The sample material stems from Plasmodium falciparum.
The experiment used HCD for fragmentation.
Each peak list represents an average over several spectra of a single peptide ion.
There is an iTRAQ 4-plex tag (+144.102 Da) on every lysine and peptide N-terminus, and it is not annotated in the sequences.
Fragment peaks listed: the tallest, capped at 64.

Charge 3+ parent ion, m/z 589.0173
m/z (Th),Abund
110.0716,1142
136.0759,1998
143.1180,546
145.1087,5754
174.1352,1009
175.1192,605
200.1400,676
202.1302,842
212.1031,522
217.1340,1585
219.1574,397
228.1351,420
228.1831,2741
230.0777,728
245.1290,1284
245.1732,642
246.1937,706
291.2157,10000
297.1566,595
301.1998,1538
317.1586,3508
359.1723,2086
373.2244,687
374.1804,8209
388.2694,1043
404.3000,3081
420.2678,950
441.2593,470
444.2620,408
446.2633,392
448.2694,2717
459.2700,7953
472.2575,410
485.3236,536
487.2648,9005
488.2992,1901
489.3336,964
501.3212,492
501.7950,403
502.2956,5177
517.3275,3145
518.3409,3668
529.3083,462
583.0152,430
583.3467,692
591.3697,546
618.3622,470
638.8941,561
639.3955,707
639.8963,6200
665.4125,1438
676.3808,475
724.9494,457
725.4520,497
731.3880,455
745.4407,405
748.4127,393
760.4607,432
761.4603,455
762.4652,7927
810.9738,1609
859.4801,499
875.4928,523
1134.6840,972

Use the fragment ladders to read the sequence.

The precursor ion at m/z 589.0173 carries charge 3+, so its neutral mass is 1764.030 Da.

Stepping through the y ions from the C-terminus, beginning from water plus a proton (19.018):
y1 291.2157: +272.1979 = K(+144.10)
y2 404.3000: +113.0843 = L/I
y3 518.3409: +114.0409 = N
y4 665.4125: +147.0716 = F
y5 762.4652: +97.0527 = P
MH+ - last y ion: 1002.57 = a gap, not read here

b ions in order from the N-terminus, measured from a proton (1.007):
b1 202.1302: +201.1229 = G with the terminal +144.10
b2 317.1586: +115.0284 = D
b3 374.1804: +57.0218 = G
b4 487.2648: +113.0844 = L/I
b6 731.3880: +244.1232 = a gap (could be F + P, or L/I + M, in either order)

b 731.3880 plus y 762.4652 differs from the neutral mass plus two protons by 272.19 = K(+144.10)

From these steps alone: GDGL[244.1232]KPFNLK. Leu and Ile weigh the same, so both are written L.

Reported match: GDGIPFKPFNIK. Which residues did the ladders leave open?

The gap of 244.1232 is PF, calculated 244.121.
Whole peptide: calculated 1764.030 Da, measured 1764.030.

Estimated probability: 99%
Assignments:
291.2157,y1
404.3000,y2
518.3409,y3
665.4125,y4
762.4652,y5
591.3697,y7²⁺
639.8963,y8²⁺
724.9494,y10²⁺
202.1302,b1
317.1586,b2
374.1804,b3
487.2648,b4
731.3880,b6
502.2956,b7²⁺
501.3212,y3-NH3
745.4407,y5-NH3
373.2244,y5-NH3²⁺
174.1352,a1
459.2700,a4
583.0152,precursor-H2O³⁺
583.3467,precursor-NH3³⁺
200.1400,int. NI-CO
217.1340,int. PF-CO
228.1351,int. NI
245.1290,int. PF
359.1723,int. PFN
420.2678,int. FK
472.2575,int. PFNI
517.3275,int. PFK
875.4928,int. PFKPFN
145.1087,whole tag
725.4520,y10²⁺ 13C